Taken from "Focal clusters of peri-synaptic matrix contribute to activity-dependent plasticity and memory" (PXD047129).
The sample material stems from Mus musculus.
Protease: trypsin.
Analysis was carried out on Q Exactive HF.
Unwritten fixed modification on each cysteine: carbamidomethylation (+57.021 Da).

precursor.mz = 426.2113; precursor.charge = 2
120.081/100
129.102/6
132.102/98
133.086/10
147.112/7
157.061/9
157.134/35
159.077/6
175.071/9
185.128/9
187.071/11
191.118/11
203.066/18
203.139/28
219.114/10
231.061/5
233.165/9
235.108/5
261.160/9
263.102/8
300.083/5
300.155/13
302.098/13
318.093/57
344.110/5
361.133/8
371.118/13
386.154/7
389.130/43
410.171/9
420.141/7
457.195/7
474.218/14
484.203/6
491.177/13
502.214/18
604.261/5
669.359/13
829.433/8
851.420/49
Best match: SDDALFAL
Conf.: confident
Modified residues: none | Monoisotopic mass: 850.4072 Da | Error: +0.9 ppm | Share of listed intensity explained: 79% | Backbone bonds with an ion: 6 of 7 | Residues whose order the peaks leave open: S1-D2
What each peak is:
120.081/100 imm F
129.102/6 ?
132.102/98 y1
133.086/10 ?
147.112/7 ?
157.061/9 ?
157.134/35 ?
159.077/6 int. DA-CO
175.071/9 a2
185.128/9 y2-H2O
187.071/11 int. DA
191.118/11 int. FA-CO
203.066/18 b2
203.139/28 y2
219.114/10 int. FA
231.061/5 int. DD
233.165/9 int. LF-CO
235.108/5 ?
261.160/9 int. LF
263.102/8 ?
300.083/5 b3-H2O
300.155/13 int. DAL
302.098/13 int. DDA
318.093/57 b3
344.110/5 ?
361.133/8 a4
371.118/13 b4-H2O
386.154/7 ?
389.130/43 b4
410.171/9 ?
420.141/7 ?
457.195/7 ?
474.218/14 a5
484.203/6 b5-H2O
491.177/13 ?
502.214/18 b5
604.261/5 ?
669.359/13 ?
829.433/8 ?
851.420/49 precursor